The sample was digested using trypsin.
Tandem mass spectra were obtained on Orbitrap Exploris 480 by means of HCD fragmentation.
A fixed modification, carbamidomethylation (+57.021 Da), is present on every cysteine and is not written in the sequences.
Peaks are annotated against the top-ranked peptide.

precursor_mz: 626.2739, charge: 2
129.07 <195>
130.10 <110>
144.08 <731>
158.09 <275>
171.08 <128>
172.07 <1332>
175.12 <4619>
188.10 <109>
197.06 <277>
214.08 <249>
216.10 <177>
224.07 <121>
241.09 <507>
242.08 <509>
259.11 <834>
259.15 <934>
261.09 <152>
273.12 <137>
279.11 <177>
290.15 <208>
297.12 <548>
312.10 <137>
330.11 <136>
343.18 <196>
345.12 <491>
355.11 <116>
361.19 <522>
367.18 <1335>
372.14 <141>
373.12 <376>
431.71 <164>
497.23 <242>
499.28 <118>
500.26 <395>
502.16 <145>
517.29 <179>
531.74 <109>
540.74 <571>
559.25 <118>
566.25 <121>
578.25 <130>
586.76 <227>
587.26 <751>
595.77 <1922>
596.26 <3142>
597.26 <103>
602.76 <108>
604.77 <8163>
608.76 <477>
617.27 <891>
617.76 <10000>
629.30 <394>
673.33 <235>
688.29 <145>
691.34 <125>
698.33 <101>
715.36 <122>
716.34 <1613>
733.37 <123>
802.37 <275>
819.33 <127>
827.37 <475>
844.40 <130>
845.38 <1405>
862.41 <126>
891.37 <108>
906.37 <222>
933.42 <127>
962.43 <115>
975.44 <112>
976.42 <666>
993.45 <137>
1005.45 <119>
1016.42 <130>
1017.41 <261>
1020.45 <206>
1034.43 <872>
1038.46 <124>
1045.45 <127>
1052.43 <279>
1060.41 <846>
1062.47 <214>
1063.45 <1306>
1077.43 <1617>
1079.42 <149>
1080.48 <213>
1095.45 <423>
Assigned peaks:
y1: 175.12
y2: 290.15
y3: 361.19
y4: 517.29
y6: 733.37
y6 2+: 367.18
y7: 862.41
y7 2+: 431.71
y8: 993.45
y8 2+: 497.23
y9: 1080.48
y9 2+: 540.74
b1: 172.07
b2: 259.11
b7: 891.37
b9: 1077.43
y1-NH3: 158.09
y2-NH3: 273.12
y3-H2O: 343.18
y4-H2O: 499.28
y4-NH3: 500.26
y5-NH3: 629.30
y6-H2O: 715.36
y6-NH3: 716.34
y7-H2O: 844.40
y7-NH3: 845.38
y8-H2O: 975.44
y8-NH3: 976.42
y9-H2O: 1062.47
y9-NH3: 1063.45
y9-H2O 2+: 531.74
b2-H2O: 241.09
b2-NH3: 242.08
b3-H2O: 372.14
b3-NH3: 373.12
b4-NH3: 502.16
b9-NH3: 1060.41
a1: 144.08
p-H2O 2+: 617.27
p-NH3 2+: 617.76
ME internal: 261.09
Call: (carb)-QSMESERADR (highly likely, 85%) or another sequence or form (less likely, 15%)
PTMs: carbamylation on the N-terminus | Cleavages seen: 8 of 9 | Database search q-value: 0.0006